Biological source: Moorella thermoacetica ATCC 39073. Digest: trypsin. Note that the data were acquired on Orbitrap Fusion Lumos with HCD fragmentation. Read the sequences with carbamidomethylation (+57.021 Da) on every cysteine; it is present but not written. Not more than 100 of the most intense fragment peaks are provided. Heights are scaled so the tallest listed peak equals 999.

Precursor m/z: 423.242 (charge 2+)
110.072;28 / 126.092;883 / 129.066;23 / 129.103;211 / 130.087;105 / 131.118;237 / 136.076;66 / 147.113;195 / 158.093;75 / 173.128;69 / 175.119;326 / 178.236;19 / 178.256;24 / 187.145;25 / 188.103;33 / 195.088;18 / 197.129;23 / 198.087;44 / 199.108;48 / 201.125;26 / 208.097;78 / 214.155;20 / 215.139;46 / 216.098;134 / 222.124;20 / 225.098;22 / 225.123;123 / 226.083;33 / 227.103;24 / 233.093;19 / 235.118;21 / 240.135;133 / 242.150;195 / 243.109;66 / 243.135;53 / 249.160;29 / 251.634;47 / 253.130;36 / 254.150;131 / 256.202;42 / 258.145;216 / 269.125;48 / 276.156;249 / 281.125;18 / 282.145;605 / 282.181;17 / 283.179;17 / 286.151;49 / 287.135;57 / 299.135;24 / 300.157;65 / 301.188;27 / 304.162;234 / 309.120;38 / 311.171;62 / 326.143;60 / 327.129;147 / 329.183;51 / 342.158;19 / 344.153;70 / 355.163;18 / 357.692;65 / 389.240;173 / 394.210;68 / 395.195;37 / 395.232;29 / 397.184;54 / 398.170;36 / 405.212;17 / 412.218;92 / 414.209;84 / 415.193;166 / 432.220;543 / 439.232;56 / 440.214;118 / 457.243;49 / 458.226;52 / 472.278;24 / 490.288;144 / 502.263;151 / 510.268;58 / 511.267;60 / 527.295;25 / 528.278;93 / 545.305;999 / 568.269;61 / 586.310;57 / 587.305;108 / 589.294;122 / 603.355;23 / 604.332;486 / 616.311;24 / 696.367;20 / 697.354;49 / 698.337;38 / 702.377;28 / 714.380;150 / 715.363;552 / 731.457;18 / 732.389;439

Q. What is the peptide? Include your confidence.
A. IQNTLEK
P(correct): 0.99

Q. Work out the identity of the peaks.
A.
mz,ion
147.113,y1
276.156,y2
389.240,y3
490.288,y4
604.332,y5
732.389,y6
242.150,b2
457.243,b4
129.103,y1-H2O
130.087,y1-NH3
258.145,y2-H2O
472.278,y4-H2O
587.305,y5-NH3
714.380,y6-H2O
715.363,y6-NH3
357.692,y6-H2O 2+
225.123,b2-NH3
439.232,b4-H2O
440.214,b4-NH3
214.155,a2
311.171,internal NTL-H2O
329.183,internal NTL
458.226,internal NTLE
Likely interfering peptide: GSLSPETR, charge 2, m/z 423.72; its peaks: y1 175.119, y3 405.212, y4 502.263, y5 589.294, y6 702.377